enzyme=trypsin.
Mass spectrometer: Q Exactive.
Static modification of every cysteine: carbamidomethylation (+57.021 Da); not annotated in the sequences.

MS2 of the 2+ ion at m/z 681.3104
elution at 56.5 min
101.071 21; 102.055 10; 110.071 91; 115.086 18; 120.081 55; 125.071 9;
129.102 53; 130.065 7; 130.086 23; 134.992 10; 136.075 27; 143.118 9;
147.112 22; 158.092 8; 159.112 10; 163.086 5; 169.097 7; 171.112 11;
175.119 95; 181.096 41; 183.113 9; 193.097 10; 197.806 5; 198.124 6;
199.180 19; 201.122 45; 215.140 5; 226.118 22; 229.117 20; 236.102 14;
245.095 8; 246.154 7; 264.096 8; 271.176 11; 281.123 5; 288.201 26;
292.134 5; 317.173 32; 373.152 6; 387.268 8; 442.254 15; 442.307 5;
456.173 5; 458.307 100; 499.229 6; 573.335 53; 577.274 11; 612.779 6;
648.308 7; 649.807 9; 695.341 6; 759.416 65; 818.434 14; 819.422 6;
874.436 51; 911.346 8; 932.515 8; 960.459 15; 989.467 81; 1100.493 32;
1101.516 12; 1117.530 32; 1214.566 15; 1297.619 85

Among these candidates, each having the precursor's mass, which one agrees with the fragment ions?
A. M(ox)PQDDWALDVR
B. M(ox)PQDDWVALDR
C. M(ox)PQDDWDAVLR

Answer: C
Match counts for b and y ions: 9 for A, 9 for B and 12 for C.

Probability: 0.99
What each peak is: imm. Q = 101.071 | int. AV-28 = 143.118 | y1-17 = 158.092 | int. AV = 171.112 | y1 = 175.119 | b2-64 = 181.096 | int. PQ-28 = 198.124 | int. PQ = 226.118 | b2 = 245.095 | y2-17 = 271.176 | y2 = 288.201 | b3 = 373.152 | y3 = 387.268 | int. PQDD = 456.173 | y4 = 458.307 | y5 = 573.335 | y6 = 759.416 | y7 = 874.436 | b8-64 = 911.346 | y8 = 989.467 | y9-17 = 1100.493 | y9 = 1117.530 | y10 = 1214.566